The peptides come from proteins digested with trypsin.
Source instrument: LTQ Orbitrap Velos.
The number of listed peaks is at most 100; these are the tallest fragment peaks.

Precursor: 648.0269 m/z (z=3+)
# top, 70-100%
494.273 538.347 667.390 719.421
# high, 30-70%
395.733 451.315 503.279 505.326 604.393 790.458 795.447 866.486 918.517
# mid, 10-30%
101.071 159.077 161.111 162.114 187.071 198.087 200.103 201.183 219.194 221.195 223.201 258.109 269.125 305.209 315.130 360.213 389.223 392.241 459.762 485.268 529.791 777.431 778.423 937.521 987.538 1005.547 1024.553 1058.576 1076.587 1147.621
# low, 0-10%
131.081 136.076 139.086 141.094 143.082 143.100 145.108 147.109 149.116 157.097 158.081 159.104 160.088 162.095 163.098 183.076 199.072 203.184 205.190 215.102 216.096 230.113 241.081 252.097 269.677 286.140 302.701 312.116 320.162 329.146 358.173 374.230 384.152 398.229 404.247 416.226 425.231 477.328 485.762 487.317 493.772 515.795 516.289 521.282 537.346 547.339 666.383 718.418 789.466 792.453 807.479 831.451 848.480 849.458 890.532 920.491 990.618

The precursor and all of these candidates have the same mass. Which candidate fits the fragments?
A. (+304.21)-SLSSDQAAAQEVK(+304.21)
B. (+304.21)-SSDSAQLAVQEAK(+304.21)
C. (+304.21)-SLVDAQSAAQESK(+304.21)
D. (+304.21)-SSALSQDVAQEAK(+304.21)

Answer: C
For the b and y ions, the match counts are 5 for A, 2 for B, 18 for C and 2 for D.

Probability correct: 99%
Annotation: 101.071 is immonium Q, 131.081 is int. SA-CO, 143.082 is int. AA, 159.077 is int. SA, 187.071 is int. DA, 198.087 is int. QS-H2O, 200.103 is int. AQ, 215.102 is int. VD, 216.096 is int. QS, 230.113 is int. SAA, 258.109 is int. QE, 269.677 is y2++, 286.140 is int. VDA, 305.209 is cleaved tag, 315.130 is int. DAQ, 329.146 is int. AQE, 358.173 is int. AQSA, 389.223 is y4-H2O++, 392.241 is b1, 398.229 is y4++, 425.231 is y5-NH3++, 451.315 is y1, 477.328 is a2, 487.317 is b2-H2O, 505.326 is b2, 538.347 is y2, 604.393 is b3, 667.390 is y3, 719.421 is b4, 777.431 is y4-H2O, 778.423 is y4-NH3, 790.458 is b5, 795.447 is y4, 848.480 is y5-H2O, 849.458 is y5-NH3, 866.486 is y5, 918.517 is b6, 920.491 is y6-NH3, 937.521 is y6, 987.538 is b7-H2O, 1005.547 is b7, 1024.553 is y7, 1058.576 is b8-H2O, 1076.587 is b8, 1147.621 is b9